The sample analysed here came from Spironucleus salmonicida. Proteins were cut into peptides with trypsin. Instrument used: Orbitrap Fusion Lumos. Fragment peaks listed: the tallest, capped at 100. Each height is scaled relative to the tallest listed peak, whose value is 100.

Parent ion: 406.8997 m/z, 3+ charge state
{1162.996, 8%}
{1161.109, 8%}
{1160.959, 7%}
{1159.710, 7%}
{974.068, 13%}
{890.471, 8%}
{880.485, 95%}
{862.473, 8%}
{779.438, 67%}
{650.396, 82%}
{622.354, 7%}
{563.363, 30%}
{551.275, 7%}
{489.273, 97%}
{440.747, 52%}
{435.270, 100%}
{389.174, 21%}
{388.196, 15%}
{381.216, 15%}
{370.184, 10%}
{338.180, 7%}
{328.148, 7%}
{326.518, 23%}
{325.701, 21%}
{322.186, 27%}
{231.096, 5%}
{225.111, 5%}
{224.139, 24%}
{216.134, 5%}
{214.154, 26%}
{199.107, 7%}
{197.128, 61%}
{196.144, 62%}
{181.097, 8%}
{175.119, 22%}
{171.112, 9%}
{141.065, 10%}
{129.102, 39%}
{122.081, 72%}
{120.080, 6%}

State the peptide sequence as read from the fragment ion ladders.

Precursor (3+) at m/z 406.8997: neutral mass 1217.677 Da.

In the y series, reading runs from the C-terminus and begins at water plus a proton (19.018):
y1 175.119: +156.101 = R
y2 322.186: +147.067 = F
y3 435.270: +113.084 = L/I
y4 563.363: +128.093 = K
y5 650.396: +87.033 = S
y6 779.438: +129.042 = E
y7 880.485: +101.047 = T
Spacing between the final y ion and MH+: 338.20 = an unresolved gap

Reading, N- to C-terminus: <338.20>TESKLFR (unresolved stretches are given as masses). I and L are not distinguished.

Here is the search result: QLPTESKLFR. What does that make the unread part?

338.20: QLP, 338.195 by calculation
The whole peptide comes to 1217.677 Da, against 1217.677 measured.

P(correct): 99%
Fragment assignments:
- 175.119: y1 +R
- 322.186: y2 +F
- 435.270: y3 +L
- 563.363: y4 +K
- 650.396: y5 +S
- 325.701: y5 2+
- 779.438: y6 +E
- 880.485: y7 +T
- 440.747: y7 2+
- 489.273: y8 2+ +P
- 326.518: y8 3+
- 381.216: y6-H2O 2+
- 862.473: y7-H2O
- 224.139: b2-H2O
- 551.275: b5-H2O
- 214.154: a2
- 171.112: PT-CO internal
- 181.097: PT-H2O internal
- 199.107: PT internal
- 216.134: SK internal
- 231.096: TE internal
- 328.148: PTE internal
- 120.080: Imm-F